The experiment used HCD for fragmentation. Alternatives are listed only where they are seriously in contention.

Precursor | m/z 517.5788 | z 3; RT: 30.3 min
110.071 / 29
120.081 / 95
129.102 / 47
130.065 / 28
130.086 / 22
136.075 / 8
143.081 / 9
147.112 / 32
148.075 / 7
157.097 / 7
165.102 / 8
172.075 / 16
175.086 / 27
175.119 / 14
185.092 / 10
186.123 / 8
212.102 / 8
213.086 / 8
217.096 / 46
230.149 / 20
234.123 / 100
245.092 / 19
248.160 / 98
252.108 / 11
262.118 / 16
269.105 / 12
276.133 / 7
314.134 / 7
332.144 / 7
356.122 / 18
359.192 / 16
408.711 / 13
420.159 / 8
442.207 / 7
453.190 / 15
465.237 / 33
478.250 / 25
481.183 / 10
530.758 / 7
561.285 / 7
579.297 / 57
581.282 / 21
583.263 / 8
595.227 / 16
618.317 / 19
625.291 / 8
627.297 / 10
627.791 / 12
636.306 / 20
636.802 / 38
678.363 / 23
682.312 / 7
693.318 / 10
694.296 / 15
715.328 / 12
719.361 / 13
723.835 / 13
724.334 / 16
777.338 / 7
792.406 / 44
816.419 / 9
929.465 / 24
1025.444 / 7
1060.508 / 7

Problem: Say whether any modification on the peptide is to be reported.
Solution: No reportable modification.

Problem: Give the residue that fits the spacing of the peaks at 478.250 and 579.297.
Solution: That is a gap of 101.047, so it matches threonine (T) (residue mass 101.048).

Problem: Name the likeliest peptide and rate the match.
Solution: NFQTMHNVTTETK (99%)

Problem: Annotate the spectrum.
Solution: 147.112 is y1 | 248.160 is y2 | 478.250 is y4 | 579.297 is y5 | 678.363 is y6 | 792.406 is y7 | 929.465 is y8 | 465.237 is y8^2 | 1060.508 is y9 | 530.758 is y9^2 | 581.282 is y10^2 | 262.118 is b2 | 129.102 is y1-H2O | 130.086 is y1-NH3 | 230.149 is y2-H2O | 359.192 is y3-H2O | 561.285 is y5-H2O | 636.306 is y11-H2O^2 | 636.802 is y11-NH3^2 | 245.092 is b2-NH3 | 694.296 is b12-NH3^2 | 234.123 is a2 | 252.108 is HN internal | 269.105 is MH internal | 276.133 is FQ internal | 314.134 is TTE-H2O internal | 332.144 is TTE internal | 110.071 is Imm-H | 120.081 is Imm-F

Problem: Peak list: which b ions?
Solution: b2.